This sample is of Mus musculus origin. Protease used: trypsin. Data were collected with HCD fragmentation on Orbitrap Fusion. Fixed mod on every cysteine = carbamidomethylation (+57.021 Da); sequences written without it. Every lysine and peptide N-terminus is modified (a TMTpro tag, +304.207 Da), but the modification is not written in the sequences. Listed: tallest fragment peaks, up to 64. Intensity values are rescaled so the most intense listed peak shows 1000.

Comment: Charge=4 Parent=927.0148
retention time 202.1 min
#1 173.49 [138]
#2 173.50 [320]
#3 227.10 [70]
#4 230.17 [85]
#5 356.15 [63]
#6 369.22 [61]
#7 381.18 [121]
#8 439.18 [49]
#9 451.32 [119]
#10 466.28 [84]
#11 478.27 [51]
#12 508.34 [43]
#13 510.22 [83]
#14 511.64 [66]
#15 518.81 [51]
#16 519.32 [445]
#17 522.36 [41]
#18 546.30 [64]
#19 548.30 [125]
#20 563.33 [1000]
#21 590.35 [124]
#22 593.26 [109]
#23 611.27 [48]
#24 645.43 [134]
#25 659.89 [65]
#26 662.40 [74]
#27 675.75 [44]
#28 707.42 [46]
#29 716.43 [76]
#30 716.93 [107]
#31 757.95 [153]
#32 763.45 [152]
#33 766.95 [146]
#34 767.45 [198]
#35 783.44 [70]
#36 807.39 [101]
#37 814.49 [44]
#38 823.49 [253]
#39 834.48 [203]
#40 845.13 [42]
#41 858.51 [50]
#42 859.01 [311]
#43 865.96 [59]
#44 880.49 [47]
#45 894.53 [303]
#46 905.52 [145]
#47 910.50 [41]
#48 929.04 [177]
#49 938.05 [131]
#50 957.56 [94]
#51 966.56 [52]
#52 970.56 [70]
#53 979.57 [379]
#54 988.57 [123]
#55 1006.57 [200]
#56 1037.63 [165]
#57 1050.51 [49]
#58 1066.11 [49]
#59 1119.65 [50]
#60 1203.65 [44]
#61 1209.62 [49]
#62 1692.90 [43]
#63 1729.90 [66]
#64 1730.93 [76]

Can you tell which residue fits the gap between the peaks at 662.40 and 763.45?
Taking the difference yields 101.05, in agreement with threonine (T), residue mass 101.05.

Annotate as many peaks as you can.
369.22 is y3 +PPR, 466.28 is y4 +P, 563.33 is y5 +P, 662.40 is y6 +V, 763.45 is y7 +T, 834.48 is y8 +A, 905.52 is y9 +A, 1006.57 is y10 +T, 1119.65 is y11 +L, 1729.90 is y17, 548.30 is b3 +GAD, 1037.63 is b5 +GK, 519.32 is b5^2, 659.89 is b8^2 +PPS, 716.43 is b9^2 +L, 766.95 is b10^2 +T, 823.49 is b11^2 +L, 859.01 is b12^2 +A, 894.53 is b13^2 +A, 938.05 is b14^2 +S, 988.57 is b15^2 +T, 546.30 is y5-NH3, 707.42 is b9-H2O^2, 757.95 is b10-H2O^2, 814.49 is b11-H2O^2, 929.04 is b14-H2O^2, 979.57 is b15-H2O^2, 227.10 is internal PE, 356.15 is internal PEE, 381.18 is internal PGPE, 510.22 is internal PGPEE, 611.27 is internal PGPEET, 716.93 is b9^2 M+1, 767.45 is b10^2 M+1

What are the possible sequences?
GADGKPPSLTLAASTPGPEETLTAATVPPPPR (99%)

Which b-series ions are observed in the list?
b3, b5, b8, b9, b10, b11, b12, b13, b14 and b15.

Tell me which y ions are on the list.
y3, y4, y5, y6, y7, y8, y9, y10, y11 and y17.

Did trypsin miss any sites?
Count: 0.

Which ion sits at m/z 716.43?
m/z 716.43 = b9^2; the first 9 residues (GADGKPPSL), charge 2+.